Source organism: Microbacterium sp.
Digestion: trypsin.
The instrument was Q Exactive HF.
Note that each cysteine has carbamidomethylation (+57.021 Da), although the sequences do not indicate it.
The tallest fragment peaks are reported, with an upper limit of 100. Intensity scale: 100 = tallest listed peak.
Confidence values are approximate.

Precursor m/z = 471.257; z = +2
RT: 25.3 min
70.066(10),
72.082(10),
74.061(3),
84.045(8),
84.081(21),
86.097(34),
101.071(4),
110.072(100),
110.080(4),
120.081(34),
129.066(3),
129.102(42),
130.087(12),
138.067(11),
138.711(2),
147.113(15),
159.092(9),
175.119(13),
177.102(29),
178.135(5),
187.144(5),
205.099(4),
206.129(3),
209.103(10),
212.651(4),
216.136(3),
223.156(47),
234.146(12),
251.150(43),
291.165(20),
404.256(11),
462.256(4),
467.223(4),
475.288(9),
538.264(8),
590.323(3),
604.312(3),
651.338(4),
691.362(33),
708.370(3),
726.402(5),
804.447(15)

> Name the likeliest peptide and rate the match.
HLTDALGSK - very strong, 99%

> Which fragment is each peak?
y1 at 147.113, y2 at 234.146, y3 at 291.165, y4 at 404.256, y5 at 475.288, y6 at 590.323, y7 at 691.362, y8 at 804.447, b2 at 251.150, b4 at 467.223, b5 at 538.264, b6 at 651.338, b7 at 708.370, y1-H2O at 129.102, y1-NH3 at 130.087, y2-H2O at 216.136, a2 at 223.156, precursor-H2O++ at 462.256, Imm-T at 74.061, Imm-K-NH3 at 84.081, Imm-L/I at 86.097, Imm-H at 110.072

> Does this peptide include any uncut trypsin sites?
Missed cleavages: none.

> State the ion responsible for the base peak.
The peak at m/z 110.072 is the ion Imm-H, which here means the immonium ion of histidine.

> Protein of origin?
Phosphopyruvate hydratase (eno, A0ACD4B373, Microbacterium maritypicum), residues 296 to 304.

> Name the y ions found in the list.
y1, y2, y3, y4, y5, y6, y7 and y8.